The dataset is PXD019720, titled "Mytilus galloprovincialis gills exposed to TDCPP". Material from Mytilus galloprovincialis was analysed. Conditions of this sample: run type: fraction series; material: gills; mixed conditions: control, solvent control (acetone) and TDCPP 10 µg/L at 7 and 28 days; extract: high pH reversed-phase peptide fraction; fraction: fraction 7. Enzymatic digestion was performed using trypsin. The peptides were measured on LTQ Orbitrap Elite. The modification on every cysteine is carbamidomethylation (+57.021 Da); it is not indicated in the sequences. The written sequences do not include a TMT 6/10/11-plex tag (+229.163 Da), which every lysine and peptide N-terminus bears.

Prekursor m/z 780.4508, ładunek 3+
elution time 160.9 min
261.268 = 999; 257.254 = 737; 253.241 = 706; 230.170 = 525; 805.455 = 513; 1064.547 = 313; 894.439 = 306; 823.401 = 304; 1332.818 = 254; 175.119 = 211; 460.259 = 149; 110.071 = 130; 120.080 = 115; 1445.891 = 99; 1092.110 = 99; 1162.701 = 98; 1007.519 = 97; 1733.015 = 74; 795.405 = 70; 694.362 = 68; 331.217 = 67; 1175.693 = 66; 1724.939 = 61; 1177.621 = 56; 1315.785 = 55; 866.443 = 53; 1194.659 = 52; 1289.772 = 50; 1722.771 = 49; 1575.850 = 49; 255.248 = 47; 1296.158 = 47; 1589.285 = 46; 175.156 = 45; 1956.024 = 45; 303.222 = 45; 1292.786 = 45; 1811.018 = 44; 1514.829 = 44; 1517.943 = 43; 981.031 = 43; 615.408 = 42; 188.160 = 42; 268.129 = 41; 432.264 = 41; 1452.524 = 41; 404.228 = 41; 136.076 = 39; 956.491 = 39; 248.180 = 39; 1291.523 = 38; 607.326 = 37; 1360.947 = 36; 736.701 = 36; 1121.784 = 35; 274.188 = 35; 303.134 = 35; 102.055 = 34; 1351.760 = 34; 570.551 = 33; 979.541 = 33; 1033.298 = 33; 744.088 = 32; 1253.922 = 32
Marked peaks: 175.119 (y1 +R) | 274.188 (y2 +V) | 805.455 (y7) | 1162.701 (y8 +K) | 1332.818 (y10 +GL) | 1445.891 (y11 +L) | 331.217 (b1 +T) | 460.259 (b2 +E) | 607.326 (b3 +F) | 694.362 (b4 +S) | 823.401 (b5 +E) | 894.439 (b6 +A) | 1007.519 (b7 +L) | 1064.547 (b8 +G) | 1177.621 (b9 +L) | 404.228 (y3-NH3) | 1315.785 (y10-NH3) | 303.222 (a1) | 432.264 (a2) | 795.405 (a5) | 866.443 (a6) | 102.055 (immonium E) | 120.080 (immonium F) | 230.170 (cleaved tag)
Sequence: TEFSEALGLKPTSVFVR
Posterior probability: 99%
Alternatives: none
Modified residues: only the fixed ones; Formula: C102[13C]8H177N23[15N]2O30; Monoisotopic mass: 2338.3302 Da; Mass error: +0.1 ppm; Bonds covered: 12 of 16; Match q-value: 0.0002; From protein: NAD(P)H oxidase (H2O2-forming) (MGAL_10B090349, A0A8B6GX76)